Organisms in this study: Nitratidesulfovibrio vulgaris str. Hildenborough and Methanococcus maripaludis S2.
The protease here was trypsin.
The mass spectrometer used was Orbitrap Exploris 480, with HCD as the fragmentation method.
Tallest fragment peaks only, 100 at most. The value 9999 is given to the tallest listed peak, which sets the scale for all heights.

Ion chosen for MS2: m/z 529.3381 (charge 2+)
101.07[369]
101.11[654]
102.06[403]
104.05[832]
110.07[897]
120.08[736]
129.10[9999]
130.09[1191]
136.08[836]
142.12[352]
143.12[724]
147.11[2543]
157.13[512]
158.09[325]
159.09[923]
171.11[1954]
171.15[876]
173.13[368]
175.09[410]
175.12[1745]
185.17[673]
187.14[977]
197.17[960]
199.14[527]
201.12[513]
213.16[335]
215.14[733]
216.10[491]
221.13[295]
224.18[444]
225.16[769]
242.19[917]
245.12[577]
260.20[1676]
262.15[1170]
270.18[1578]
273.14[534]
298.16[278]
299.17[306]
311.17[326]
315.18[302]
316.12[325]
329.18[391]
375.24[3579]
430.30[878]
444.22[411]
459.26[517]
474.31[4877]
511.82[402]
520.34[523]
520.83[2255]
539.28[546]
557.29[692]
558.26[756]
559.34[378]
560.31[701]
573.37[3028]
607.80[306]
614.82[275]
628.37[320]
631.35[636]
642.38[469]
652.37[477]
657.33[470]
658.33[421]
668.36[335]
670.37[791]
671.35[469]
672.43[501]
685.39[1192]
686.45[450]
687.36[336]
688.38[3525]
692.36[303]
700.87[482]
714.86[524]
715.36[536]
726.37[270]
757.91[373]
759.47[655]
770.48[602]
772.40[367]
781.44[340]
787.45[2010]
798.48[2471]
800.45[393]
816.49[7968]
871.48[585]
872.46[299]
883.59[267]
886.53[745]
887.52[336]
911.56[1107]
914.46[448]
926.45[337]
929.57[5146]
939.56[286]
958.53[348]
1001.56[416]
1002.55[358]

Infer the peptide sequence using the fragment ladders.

Since the precursor at m/z 529.3381 has charge 2+, its neutral mass is 1056.662 Da.

y series (read from the C-terminus; start 19.018, water plus a proton):
y1 147.11: +128.09 = K
y2 260.20: +113.09 = L/I
y4 430.30: +170.10 = maybe A + V, or G + L/I; order not shown
y5 559.34: +129.04 = E
y6 672.43: +113.09 = L/I
y7 759.47: +87.04 = S
y8 816.49: +57.02 = G
y9 929.57: +113.08 = L/I
Intact peptide (MH+) less the final y ion: 128.10 = K

b series from the N-terminal end, starting value H+ (1.007):
b2 242.19: +241.18 = maybe K + L/I; order not shown
b ion 628.37: +386.18 = residues left unassigned
b ion 685.39: +57.02 = G
b ion 798.48: +113.09 = L/I
b ion 911.56: +113.08 = L/I
Last b ion to whole peptide (MH+, less water): 128.10 = K

With a calculated mass of 1056.654 Da, KLGSLEGILK is the matched peptide. The masses do not tell L from I, so that choice is not read from the ladders.

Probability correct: 99%
Assigned peaks: 147.11: y1 | 260.20: y2 | 430.30: y4 | 559.34: y5 | 672.43: y6 | 759.47: y7 | 816.49: y8 | 929.57: y9 | 242.19: b2 | 628.37: b6 | 685.39: b7 | 798.48: b8 | 911.56: b9 | 129.10: y1-H2O | 130.09: y1-NH3 | 224.18: b2-H2O | 225.16: b2-NH3 | 668.36: b7-NH3 | 781.44: b8-NH3 | 101.11: a1 | 770.48: a8 | 520.34: p-H2O 2+ | 520.83: p-NH3 2+ | 102.06: Imm-E
Likely co-fragmented peptide: ITNWKEVGGKDEAIVVISR (4+, m/z 529.30): 175.12: y1 | 215.14: b2 | 262.15: y2 | 329.18: b3 | 375.24: y3 | 474.31: y4 | 573.37: y5 | 772.40: b6 | 871.48: b7 | 1001.56: y9